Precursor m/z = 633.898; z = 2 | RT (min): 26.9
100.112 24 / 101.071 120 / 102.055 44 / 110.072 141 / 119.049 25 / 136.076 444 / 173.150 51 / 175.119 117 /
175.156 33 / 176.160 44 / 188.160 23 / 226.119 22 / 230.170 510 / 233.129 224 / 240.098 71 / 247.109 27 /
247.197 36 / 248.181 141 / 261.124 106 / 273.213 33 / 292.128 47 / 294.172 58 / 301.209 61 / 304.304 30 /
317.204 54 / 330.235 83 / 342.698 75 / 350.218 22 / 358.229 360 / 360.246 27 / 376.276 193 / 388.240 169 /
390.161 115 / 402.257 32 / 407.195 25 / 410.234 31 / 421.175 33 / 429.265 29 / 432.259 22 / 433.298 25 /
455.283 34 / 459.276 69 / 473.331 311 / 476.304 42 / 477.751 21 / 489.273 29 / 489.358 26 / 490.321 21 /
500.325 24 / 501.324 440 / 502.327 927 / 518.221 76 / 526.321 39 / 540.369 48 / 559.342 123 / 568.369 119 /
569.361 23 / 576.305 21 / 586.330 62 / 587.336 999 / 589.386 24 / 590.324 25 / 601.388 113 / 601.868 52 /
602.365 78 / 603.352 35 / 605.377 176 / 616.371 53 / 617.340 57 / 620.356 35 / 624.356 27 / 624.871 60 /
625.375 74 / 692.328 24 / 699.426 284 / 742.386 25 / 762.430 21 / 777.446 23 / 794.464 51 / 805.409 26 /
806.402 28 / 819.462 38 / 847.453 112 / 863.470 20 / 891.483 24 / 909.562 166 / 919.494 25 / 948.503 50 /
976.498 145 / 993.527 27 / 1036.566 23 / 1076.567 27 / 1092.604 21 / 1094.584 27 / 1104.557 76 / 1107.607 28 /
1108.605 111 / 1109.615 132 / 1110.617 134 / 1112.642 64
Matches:
1) (tmt)-QPIPEPK(tmt) (0.99)
Mods: a TMT 6/10/11-plex tag on the N-terminus and a TMT 6/10/11-plex tag on K7
Elemental formula: C53[13C]8H101N11[15N]2O15
Calculated mass: 1265.7749 Da
Protein: Midasin (Mdn1, A0A0G2K9L9)
Position in protein: 1023-1029
Order not shown by the fragments: none
Peak identities:
mz,ion
101.07,imm Q
102.06,imm E
230.17,intact tag
330.24,a1+
350.22,y4++
358.23,b1+
376.28,y1+
455.28,b2+
473.33,y2+
540.37,a3+
568.37,b3+
602.37,y3+
699.43,y4+
777.45,b5-NH3+
794.46,b5+
909.56,y6+

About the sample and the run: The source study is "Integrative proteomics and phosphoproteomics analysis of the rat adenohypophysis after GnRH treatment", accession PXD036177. In terms of species, the sample is from Rattus norvegicus. The sample: material: adenohypophysis; multiplexed conditions: negative control and GnRH (gonadorelin) treated. Digestion protease: trypsin. Acquisition: HCD on Q Exactive HF.